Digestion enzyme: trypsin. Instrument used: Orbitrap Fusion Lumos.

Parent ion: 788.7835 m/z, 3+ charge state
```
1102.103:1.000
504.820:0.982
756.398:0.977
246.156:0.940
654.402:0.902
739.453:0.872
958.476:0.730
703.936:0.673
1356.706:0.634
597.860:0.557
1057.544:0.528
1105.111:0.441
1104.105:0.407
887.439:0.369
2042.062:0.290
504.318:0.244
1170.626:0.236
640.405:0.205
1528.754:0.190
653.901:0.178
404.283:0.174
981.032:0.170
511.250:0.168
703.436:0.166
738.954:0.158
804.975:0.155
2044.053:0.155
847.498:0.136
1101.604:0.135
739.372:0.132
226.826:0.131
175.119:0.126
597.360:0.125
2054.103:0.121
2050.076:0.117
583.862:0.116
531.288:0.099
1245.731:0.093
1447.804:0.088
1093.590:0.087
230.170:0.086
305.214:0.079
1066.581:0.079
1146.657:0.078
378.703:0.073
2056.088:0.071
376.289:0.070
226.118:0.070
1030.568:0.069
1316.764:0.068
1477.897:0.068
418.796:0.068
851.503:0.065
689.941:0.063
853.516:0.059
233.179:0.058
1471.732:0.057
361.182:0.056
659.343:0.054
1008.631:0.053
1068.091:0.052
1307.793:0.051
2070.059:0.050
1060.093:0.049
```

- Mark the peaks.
  m/z 175.119: y1
m/z 226.118: int(PQ)
m/z 246.156: y2
m/z 305.214: whole tag
m/z 361.182: y3
m/z 376.289: a1
m/z 378.703: y7^2
m/z 404.283: b1
m/z 418.796: b2^2
m/z 504.820: b4^2
m/z 511.250: int(PQGLD)
m/z 531.288: y5
m/z 597.860: b5^2
m/z 654.402: b6^2
m/z 659.343: y6
m/z 703.936: b7^2
m/z 739.372: y7-17
m/z 739.453: b8^2
m/z 756.398: y7
m/z 804.975: b9^2
m/z 887.439: y8
m/z 958.476: y9
m/z 981.032: y15^2
m/z 1008.631: b4
m/z 1057.544: y10
m/z 1060.093: b14^2
m/z 1170.626: y11
m/z 1307.793: b6
m/z 1356.706: y12
m/z 1471.732: y13
m/z 1477.897: b8
m/z 1528.754: y14

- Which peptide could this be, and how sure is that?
  [TMTpro]-VK[TMTpro]GDWLVAMPQGLDAR (confidence 99%)